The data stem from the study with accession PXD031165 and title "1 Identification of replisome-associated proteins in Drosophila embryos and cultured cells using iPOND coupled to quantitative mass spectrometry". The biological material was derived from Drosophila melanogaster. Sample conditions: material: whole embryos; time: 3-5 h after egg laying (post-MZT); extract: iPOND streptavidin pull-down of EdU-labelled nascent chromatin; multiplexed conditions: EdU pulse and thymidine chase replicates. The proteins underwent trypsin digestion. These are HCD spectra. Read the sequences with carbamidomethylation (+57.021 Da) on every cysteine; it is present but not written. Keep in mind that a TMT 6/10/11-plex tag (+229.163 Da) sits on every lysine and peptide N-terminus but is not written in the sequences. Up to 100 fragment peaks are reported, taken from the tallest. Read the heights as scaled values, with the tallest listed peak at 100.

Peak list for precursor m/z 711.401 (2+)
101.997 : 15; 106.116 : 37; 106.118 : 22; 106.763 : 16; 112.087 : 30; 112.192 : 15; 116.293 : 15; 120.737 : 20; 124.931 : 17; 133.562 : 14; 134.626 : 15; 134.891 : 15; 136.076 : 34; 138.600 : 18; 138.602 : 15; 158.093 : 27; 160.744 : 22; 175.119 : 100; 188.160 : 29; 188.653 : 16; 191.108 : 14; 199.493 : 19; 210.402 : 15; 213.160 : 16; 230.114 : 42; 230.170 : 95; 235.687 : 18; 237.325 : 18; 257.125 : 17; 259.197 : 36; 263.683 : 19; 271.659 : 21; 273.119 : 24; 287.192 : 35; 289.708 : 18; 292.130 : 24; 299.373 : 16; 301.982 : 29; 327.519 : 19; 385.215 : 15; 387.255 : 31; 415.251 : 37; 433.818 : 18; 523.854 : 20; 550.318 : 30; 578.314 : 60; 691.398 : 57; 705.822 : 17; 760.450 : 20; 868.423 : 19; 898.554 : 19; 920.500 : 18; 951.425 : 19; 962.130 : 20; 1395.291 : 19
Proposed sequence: GQYLVTAGLDR (confidence 0.98)
Modifications: only the fixed ones
Theoretical neutral mass: 1420.7877 Da
Source protein: LD41718p (Dmel\CG2260, Q9W3K3)
Measured neutral mass: 1420.787 Da
Fragment annotation: 175.119 = y(1) | 287.192 = b(1) | 415.251 = b(2) | 578.314 = b(3) | 691.398 = b(4) | 158.093 = y(1)-NH3 | 273.119 = y(2)-NH3 | 385.215 = y(3)-H2O | 259.197 = a(1) | 387.255 = a(2) | 550.318 = a(3) | 230.114 = int TAG | 112.087 = R-NH3 immonium | 136.076 = Y immonium | 230.170 = whole tag